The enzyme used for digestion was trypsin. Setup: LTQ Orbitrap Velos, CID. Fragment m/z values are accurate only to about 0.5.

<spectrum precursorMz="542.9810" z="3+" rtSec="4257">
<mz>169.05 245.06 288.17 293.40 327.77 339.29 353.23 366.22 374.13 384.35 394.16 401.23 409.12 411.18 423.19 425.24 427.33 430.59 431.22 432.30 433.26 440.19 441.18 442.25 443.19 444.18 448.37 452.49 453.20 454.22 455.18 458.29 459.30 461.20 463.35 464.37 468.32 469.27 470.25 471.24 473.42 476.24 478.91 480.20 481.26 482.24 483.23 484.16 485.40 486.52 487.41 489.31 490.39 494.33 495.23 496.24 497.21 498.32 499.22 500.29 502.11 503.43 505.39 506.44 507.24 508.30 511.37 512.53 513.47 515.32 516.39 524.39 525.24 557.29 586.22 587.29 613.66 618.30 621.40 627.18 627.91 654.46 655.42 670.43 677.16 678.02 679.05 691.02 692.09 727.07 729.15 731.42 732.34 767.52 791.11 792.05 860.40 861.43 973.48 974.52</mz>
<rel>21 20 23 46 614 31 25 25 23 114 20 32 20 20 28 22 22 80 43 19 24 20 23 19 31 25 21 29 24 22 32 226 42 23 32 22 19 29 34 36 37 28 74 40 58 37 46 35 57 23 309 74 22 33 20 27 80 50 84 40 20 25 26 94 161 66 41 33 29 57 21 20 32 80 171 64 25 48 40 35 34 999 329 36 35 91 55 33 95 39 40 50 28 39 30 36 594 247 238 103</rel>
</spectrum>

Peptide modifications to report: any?
No modifications to list.

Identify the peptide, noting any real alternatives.
- MIEPFLEIPVGIIR, 99%

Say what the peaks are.
288.17 y2, 401.23 y3, 458.29 y4, 557.29 y5, 654.46 y6, 327.77 y6++, 767.52 y7, 384.35 y7++, 692.09 y12++, 245.06 b2, 374.13 b3, 471.24 b4, 618.30 b5, 731.42 b6, 860.40 b7, 973.48 b8, 487.41 b8++, 453.20 b4-H2O, 459.30 y4 iso1, 655.42 y6 iso1, 732.34 b6 iso1, 861.43 b7 iso1, 974.52 b8 iso1